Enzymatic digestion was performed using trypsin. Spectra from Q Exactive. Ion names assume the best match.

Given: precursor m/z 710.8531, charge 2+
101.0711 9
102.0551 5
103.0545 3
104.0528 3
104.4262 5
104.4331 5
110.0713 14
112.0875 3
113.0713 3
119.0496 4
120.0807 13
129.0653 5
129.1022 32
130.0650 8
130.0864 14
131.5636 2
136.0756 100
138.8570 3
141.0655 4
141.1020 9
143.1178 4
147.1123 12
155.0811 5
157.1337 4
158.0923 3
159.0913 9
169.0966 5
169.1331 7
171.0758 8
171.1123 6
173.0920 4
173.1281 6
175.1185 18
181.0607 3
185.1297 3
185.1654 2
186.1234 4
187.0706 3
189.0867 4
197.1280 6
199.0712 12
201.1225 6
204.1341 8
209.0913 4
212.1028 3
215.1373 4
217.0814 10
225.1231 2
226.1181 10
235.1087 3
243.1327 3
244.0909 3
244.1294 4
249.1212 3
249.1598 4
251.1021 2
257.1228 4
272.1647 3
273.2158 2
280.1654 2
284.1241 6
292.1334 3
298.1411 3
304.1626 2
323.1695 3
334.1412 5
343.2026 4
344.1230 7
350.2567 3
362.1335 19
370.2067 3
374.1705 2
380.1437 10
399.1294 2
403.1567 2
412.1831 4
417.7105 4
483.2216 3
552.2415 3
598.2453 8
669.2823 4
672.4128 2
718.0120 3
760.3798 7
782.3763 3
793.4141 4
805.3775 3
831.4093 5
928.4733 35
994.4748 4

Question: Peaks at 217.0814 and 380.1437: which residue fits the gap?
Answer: The interval measures 163.0623 and matches tyrosine (Y), residue mass 163.0633.

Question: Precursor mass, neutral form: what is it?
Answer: 1419.692 Da, which is the difference m/z − 1.00728 multiplied by 2.

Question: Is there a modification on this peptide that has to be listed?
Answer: No reportable modification.

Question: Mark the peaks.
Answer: Imm-Q at 101.0711, a1 at 102.0551, y1-18 at 129.1022, y1-17 at 130.0864, Imm-Y at 136.0756, y1 at 147.1123, a2 at 189.0867, b2-18 at 199.0712, b2 at 217.0814, int. PAD at 284.1241, b3-18 at 362.1335, b3 at 380.1437, int. PADQ at 412.1831, int. PADQA at 483.2216, int. PADQAD at 598.2453, y7 at 760.3798, y9 at 928.4733

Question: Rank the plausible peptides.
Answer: ESYLPADQADALK (0.99)

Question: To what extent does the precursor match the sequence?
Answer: Theoretical m/z 710.8514; mass error +2.4 ppm.

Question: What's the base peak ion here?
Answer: The signal at m/z 136.0756 corresponds to Imm-Y, namely the immonium ion of tyrosine.

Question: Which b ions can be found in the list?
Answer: b2 and b3.

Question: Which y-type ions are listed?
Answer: y1, y7 and y9.